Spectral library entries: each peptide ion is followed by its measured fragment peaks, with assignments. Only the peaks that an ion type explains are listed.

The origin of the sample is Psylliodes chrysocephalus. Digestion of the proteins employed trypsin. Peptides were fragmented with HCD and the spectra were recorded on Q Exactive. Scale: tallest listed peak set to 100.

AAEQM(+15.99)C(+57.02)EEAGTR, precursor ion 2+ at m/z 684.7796
115.087	28	a2+
143.081	75	b2+
258.108	27	int. EQ
272.120	20	b3+
333.185	84	y3+
404.223	82	y4+
533.266	32	y5+
540.212	73	y9-H2O++
549.218	24	y9++
652.781	22	precursor-CH4SO++
662.310	53	y6+
822.336	100	y7+
969.365	74	y8+
1097.439	18	y9+
Est. probability: 0.99

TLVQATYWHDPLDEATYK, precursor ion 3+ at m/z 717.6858
159.092	6	immonium W
187.144	100	a2+
200.103	5	int. QA
213.086	6	int. DP
215.139	62	b2+
228.135	17	int. VQ
299.172	6	int. VQA
310.175	11	y2+
314.207	7	b3+
411.226	8	y3+
482.263	6	y4+
594.780	7	y10++
611.306	10	y5+
687.817	7	y11++
762.363	6	b13-NH3++
769.350	9	y12++
777.422	6	b7+
819.878	11	y13++
846.383	6	y14-H2O++
855.393	27	y14++
910.418	9	y15-H2O++
910.911	25	y15-NH3++
919.424	13	y15++
936.481	48	y8+
968.960	27	y16++
1051.492	13	y9+
1188.557	15	y10+
1374.639	8	y11+
Est. probability: 0.99

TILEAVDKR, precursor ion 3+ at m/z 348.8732
74.061	9	a1+
84.045	7	immonium E-H2O
84.081	2	immonium K-NH3
86.097	58	immonium L/I
102.055	3	immonium E
175.119	12	y1+
187.144	100	a2+
197.129	3	b2-H2O+
199.180	19	int. IL-CO
215.139	37	b2+
227.175	5	int. IL
243.134	20	int. LE
294.677	12	y5++
303.214	34	y2+
314.170	5	int. LEA
359.197	6	y6++
415.739	25	y7++
418.242	8	y3+
472.287	22	y8++
517.309	5	y4+
588.346	35	y5+
699.375	2	y6-H2O+
717.388	18	y6+
Est. probability: 0.99

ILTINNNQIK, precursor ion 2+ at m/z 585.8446
84.045	4	immonium Q-NH3
84.081	31	immonium K-NH3
86.097	100	immonium L/I
101.071	5	immonium Q
101.108	5	immonium K
129.102	57	y1-H2O+
130.087	10	y1-NH3+
147.113	24	y1+
187.144	30	int. LT-CO
197.129	7	int. LT-H2O
199.180	96	a2+
200.140	10	int. IN-CO
215.139	17	int. LT
227.175	50	b2+
228.134	6	int. IN
242.185	6	y2-H2O+
260.197	8	y2+
310.211	14	b3-H2O+
328.223	13	b3+
388.256	3	y3+
471.194	4	int. NNNQ
502.298	6	y4+
520.302	7	y9-H2O++
520.795	4	y9-NH3++
616.340	7	y5+
713.359	7	y6-NH3+
730.385	46	y6+
843.471	22	y7+
927.488	6	y8-NH3+
944.515	64	y8+
1057.595	9	y9+
Est. probability: 0.99

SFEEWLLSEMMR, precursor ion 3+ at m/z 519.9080
120.081	17	immonium F
158.093	2	y1-NH3+
159.092	19	immonium W
173.129	4	int. LS-CO
175.119	19	y1+
189.087	7	int. SE-CO
201.123	3	int. LS
207.113	53	a2+
217.081	9	int. SE
231.098	3	int. EE-CO
235.109	17	b2+
241.082	4	int. EE-H2O
259.094	13	int. EE
272.176	7	int. WL-CO
277.118	4	int. FE
289.134	7	y2-NH3+
298.118	2	int. EW-H2O
300.172	2	int. WL
306.160	8	y2+
316.130	5	int. EW
327.141	4	y5++
346.139	3	b3-H2O+
348.123	4	int. SEM
364.149	9	b3+
406.162	4	int. FEE
420.176	4	y3-NH3+
427.159	7	int. EEW-H2O
437.200	31	y3+
445.171	7	int. EEW
465.195	2	a4+
475.183	6	b4-H2O+
493.192	16	b4+
548.230	2	y4-H2O+
566.243	24	y4+
651.282	6	a5+
653.274	100	y5+
661.262	7	b5-H2O+
679.271	13	b5+
748.353	8	y6-H2O+
766.360	43	y6+
774.349	3	b6-H2O+
792.354	7	b6+
879.445	5	y7+
Est. probability: 0.99

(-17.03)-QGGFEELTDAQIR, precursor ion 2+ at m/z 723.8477
101.071	8	immonium Q
120.081	91	immonium F
175.119	45	y1+
288.202	24	y2+
315.130	33	int. DAQ
334.139	11	int. GFE
345.155	100	a4+
373.150	49	b4+
406.160	7	int. FEE
416.262	14	y3+
487.299	43	y4+
502.193	38	b5+
602.326	45	y5+
631.233	22	b6+
703.374	97	y6+
816.457	73	y7+
927.493	10	y8-H2O+
945.501	57	y8+
1074.544	16	y9+
Est. probability: 0.99